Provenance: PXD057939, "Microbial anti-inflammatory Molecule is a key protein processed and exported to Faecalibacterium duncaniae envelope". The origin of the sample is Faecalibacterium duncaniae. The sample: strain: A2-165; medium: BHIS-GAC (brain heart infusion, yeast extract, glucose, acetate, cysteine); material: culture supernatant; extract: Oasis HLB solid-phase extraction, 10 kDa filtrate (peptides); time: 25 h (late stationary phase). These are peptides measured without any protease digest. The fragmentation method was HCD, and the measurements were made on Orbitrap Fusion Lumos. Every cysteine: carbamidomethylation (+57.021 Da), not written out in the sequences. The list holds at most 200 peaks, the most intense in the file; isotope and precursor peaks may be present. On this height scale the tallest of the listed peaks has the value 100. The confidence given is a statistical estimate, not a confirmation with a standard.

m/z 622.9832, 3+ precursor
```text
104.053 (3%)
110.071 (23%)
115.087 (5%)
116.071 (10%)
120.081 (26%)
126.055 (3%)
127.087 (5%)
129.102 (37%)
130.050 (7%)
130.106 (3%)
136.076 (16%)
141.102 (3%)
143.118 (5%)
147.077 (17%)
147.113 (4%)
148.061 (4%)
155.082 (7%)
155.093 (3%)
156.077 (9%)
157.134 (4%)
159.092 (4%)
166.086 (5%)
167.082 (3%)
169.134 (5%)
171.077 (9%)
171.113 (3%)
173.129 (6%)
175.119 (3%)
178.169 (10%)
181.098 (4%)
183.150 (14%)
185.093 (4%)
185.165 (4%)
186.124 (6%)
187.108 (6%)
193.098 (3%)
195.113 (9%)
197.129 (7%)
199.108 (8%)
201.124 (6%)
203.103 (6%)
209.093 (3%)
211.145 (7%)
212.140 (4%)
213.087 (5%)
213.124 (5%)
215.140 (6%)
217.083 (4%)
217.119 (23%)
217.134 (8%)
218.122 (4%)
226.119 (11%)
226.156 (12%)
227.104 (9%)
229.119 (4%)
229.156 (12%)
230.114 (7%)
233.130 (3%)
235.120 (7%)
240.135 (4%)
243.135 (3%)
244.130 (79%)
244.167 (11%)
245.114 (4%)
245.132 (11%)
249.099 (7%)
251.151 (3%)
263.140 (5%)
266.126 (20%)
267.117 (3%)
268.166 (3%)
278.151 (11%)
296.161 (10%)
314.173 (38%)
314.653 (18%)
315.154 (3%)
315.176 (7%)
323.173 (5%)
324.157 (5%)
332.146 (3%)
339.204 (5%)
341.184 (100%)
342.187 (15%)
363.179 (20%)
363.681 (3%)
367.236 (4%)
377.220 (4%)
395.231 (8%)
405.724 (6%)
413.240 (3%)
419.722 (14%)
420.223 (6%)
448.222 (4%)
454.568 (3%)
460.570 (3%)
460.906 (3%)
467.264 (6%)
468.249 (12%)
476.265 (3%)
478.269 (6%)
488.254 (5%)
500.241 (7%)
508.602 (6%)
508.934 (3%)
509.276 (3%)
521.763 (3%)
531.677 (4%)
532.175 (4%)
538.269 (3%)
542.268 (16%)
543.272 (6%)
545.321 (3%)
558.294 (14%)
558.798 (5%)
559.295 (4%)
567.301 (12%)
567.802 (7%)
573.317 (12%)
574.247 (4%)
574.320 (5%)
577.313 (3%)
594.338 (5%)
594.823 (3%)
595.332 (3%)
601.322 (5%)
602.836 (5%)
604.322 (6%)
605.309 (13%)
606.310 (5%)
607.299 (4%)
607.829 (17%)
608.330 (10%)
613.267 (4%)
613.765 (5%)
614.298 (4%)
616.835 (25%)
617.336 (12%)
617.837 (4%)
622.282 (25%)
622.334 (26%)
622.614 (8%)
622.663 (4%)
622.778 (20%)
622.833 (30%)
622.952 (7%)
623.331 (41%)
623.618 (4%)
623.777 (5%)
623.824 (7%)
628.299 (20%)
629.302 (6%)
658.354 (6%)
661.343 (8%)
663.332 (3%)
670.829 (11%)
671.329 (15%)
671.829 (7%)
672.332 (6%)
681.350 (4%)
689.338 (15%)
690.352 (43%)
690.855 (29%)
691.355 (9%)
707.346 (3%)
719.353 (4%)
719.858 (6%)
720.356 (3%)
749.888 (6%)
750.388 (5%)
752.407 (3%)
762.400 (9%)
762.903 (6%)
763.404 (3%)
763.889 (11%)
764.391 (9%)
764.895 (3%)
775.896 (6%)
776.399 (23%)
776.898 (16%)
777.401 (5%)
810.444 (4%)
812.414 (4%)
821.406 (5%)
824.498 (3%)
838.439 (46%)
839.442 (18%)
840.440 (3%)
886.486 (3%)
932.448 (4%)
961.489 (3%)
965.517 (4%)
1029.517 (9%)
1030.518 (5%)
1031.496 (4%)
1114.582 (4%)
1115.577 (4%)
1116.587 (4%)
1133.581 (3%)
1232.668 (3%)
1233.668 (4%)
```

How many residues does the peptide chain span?
Number of residues: 16.

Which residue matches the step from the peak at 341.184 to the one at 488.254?
With a residue mass of 147.068, phenylalanine (F) matches the gap of 147.070.

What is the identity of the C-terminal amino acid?
Glutamine (Q).

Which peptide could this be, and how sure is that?
1. HQPHQPLPPTVM[Oxidation]FPPQ: 0.99

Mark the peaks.
147.077 y(1)
244.130 y(2)
341.184 y(3)
488.254 y(4)
1029.517 y(9)
266.126 b(2)
363.179 b(3)
500.241 b(4)
628.299 b(5)
314.653 b(5)++
838.439 b(7)
419.722 b(7)++
468.249 b(8)++
1133.581 b(10)
567.301 b(10)++
1232.668 b(11)
616.835 b(11)++
690.352 b(12)++
763.889 b(13)++
812.414 b(14)++
130.050 y(1)-NH3
226.119 y(2)-H2O
227.104 y(2)-NH3
323.173 y(3)-H2O
324.157 y(3)-NH3
965.517 y(9)-CH4SO
249.099 b(2)-NH3
707.346 b(6)-H2O
821.406 b(7)-NH3
558.294 b(10)-H2O++
607.829 b(11)-H2O++
681.350 b(12)-H2O++
810.444 a(7)
171.113 PT-CO internal
173.129 TV-CO internal
181.098 PT-H2O internal
183.150 PL-CO internal
195.113 PP internal
199.108 PT internal
201.124 TV internal
211.145 PL internal
217.134 FP-CO internal
235.120 PH internal
245.132 FP internal
278.151 PPT-H2O internal
296.161 PPT internal
339.204 QPL internal
395.231 PPTV internal
476.265 HQPL internal
542.268 PPTVM[Oxidation] internal
573.317 PHQPL internal
689.338 PPTVM[Oxidation]F internal
104.053 immonium M
110.071 immonium H
120.081 immonium F
315.154 b(5)++ 13C
342.187 y(3) 13C
420.223 b(7)++ 13C
543.272 PPTVM[Oxidation] internal 13C
558.798 b(10)-H2O++ 13C
559.295 b(10)-H2O++ 13C2
567.802 b(10)++ 13C
574.320 PHQPL internal 13C
608.330 b(11)-H2O++ 13C
617.336 b(11)++ 13C
617.837 b(11)++ 13C2
629.302 b(5) 13C
690.855 b(12)++ 13C
691.355 b(12)++ 13C2
764.391 b(13)++ 13C
764.895 b(13)++ 13C2
839.442 b(7) 13C
840.440 b(7) 13C2
1030.518 y(9) 13C
1233.668 b(11) 13C

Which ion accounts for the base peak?
The peak at m/z 341.184 belongs to y(3), i.e. the last 3 residues (PPQ), charge 1+.

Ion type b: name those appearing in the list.
b2, b3, b4, b5, b7, b8, b10, b11, b12, b13 and b14.